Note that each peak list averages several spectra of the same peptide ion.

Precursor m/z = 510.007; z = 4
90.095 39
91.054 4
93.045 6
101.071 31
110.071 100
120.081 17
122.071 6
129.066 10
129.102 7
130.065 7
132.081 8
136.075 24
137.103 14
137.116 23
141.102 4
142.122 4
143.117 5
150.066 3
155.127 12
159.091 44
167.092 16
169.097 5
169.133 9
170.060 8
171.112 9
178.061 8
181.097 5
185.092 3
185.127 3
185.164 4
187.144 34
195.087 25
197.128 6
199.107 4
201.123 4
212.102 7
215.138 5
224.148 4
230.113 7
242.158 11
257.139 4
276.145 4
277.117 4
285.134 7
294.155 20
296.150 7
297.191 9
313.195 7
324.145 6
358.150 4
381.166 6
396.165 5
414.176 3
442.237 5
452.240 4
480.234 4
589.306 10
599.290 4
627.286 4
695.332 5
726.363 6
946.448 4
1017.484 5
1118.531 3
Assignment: GATIVGHWPTAGYHFEASK(+8.01) (0.99)
Molecular formula: C88[13C]6H133N23[15N]2O26 | Backbone bonds with an ion: 11 of 18 | Protein: Flavodoxin 1 (fldA, P61949) | Species: Escherichia coli
Fragment assignments:
m/z 101.071: a2
m/z 110.071: imm(H)
m/z 120.081: imm(F)
m/z 129.066: b2
m/z 136.075: imm(Y)
m/z 137.116: y1-H2O
m/z 155.127: y1
m/z 159.091: imm(W)
m/z 167.092: GH-CO internal
m/z 171.112: PT-CO internal
m/z 181.097: PT-H2O internal
m/z 187.144: TI-CO internal
m/z 195.087: GH internal
m/z 197.128: TI-H2O internal
m/z 199.107: PT internal
m/z 212.102: b3-H2O
m/z 215.138: TI internal
m/z 224.148: y2-H2O
m/z 230.113: b3
m/z 242.158: y2
m/z 257.139: HF-CO internal
m/z 277.117: FE internal
m/z 285.134: HF internal
m/z 294.155: VGH internal
m/z 296.150: HW-CO internal
m/z 313.195: y3
m/z 324.145: HW internal
m/z 358.150: GYH internal
m/z 381.166: GHW internal
m/z 396.165: HFE-H2O internal
m/z 414.176: HFE internal
m/z 442.237: y4
m/z 480.234: VGHW internal
m/z 589.306: y5
m/z 599.290: b17+++
m/z 627.286: PTAGYH internal
m/z 726.363: y6
m/z 946.448: y8
m/z 1017.484: y9
m/z 1118.531: y10

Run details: The sample material stems from Escherichia coli. The experiment used HCD for fragmentation.